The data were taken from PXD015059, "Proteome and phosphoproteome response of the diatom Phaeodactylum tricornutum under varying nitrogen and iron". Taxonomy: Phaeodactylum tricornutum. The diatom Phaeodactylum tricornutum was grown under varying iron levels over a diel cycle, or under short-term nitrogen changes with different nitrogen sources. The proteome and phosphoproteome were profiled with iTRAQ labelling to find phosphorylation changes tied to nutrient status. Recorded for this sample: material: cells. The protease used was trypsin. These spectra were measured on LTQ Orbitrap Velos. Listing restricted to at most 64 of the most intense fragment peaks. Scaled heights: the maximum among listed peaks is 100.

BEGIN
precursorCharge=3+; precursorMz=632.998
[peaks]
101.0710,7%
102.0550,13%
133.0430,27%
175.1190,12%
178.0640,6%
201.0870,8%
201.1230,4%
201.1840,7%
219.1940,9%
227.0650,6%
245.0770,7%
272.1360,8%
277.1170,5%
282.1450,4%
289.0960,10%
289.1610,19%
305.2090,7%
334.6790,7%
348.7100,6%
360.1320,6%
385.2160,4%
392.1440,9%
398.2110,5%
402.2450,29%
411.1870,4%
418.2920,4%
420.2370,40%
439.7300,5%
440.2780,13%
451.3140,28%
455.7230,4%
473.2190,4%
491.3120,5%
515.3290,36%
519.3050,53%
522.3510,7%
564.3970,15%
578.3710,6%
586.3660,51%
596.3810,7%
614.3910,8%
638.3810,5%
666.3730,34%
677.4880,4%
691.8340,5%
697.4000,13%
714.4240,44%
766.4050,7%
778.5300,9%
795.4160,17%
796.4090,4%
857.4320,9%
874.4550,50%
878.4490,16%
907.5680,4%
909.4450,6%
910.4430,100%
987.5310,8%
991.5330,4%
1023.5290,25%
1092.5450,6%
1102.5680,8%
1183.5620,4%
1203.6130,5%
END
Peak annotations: 175.1190 is y1, 289.1610 is y2, 402.2450 is y3, 515.3290 is y4, 586.3660 is y5, 714.4240 is y6, 874.4550 is y7, 987.5310 is y8, 1102.5680 is y9, 420.2370 is b1, 519.3050 is b2, 666.3730 is b3, 795.4160 is b4, 910.4430 is b5, 1023.5290 is b6, 1183.5620 is b7, 272.1360 is y2-NH3, 385.2160 is y3-NH3, 697.4000 is y6-NH3, 857.4320 is y7-NH3, 491.3120 is a2, 638.3810 is a3, 227.0650 is int EN[Deamidated]-H2O, 245.0770 is int EN[Deamidated], 277.1170 is int FE, 289.0960 is int C[Carbamidomethyl]Q, 360.1320 is int C[Carbamidomethyl]QA, 392.1440 is int FEN[Deamidated], 473.2190 is int LC[Carbamidomethyl]QA, 101.0710 is Imm-Q, 102.0550 is Imm-E, 133.0430 is Imm-C(cam)
Best match: [iTRAQ8plex]-DVFEN[Deamidated]LC[Carbamidomethyl]QALINR
Reliability: 99%
Modifications: an iTRAQ 8-plex tag on the N-terminus, deamidation on N5 and carbamidomethylation on C7
Calculated mass: 1895.9718 Da
Matched intensity: 74%
Protein: Chaperone protein dnaK (dnaK, A0T0H7)
Residues: 298-310
Observed mass: 1895.972 Da